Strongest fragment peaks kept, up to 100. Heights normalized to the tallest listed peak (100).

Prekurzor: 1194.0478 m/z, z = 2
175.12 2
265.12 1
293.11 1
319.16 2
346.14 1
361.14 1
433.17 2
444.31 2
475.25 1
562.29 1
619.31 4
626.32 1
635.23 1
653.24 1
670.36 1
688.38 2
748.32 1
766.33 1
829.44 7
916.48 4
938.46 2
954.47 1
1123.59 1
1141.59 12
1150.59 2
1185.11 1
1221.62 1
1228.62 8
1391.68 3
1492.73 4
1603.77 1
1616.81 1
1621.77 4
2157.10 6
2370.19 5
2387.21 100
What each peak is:
mz,ion
265.12,a2+
293.11,b2+
319.16,y3+
346.14,b3-H2O+
361.14,int ASSD
433.17,b4-H2O+
475.25,y5+
562.29,y6+
619.31,y7+
635.23,b6-H2O+
653.24,b6+
748.32,b7-H2O+
766.33,b7+
829.44,y9+
916.48,y10+
1123.59,y12-H2O+
1141.59,y12+
1228.62,y13+
1391.68,y14+
1492.73,y15+
1603.77,y16-H2O+
1621.77,y16+
Suggested sequence: EYASSDIETYSPQSPLGSGVN(deam)GK, strong
Modified residues: deamidation on N21 | Molecular formula: C102H155N25O41 | Theoretical neutral mass: 2386.0812 Da | Mass error: -0.1 ppm | Backbone bonds with an ion: 13 of 22 | Protein: Transcription elongation factor GreA (greA, A0ABY3Z1D4) | Observed mass: 2386.081 Da | Residues whose order the peaks leave open: E1-Y2, A3-D6, P12-Q13, P15-L16, G19-V20, N21-K23

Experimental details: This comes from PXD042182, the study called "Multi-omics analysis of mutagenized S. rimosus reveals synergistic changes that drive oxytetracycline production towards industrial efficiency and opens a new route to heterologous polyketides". The specimen is from Streptomyces rimosus subsp. rimosus. Conditions of this sample: material: cells. Protease: trypsin. Note that the instrument was Q Exactive HF. Multiply charged fragments may be listed at their singly charged m/z, since the data were charge-deconvoluted.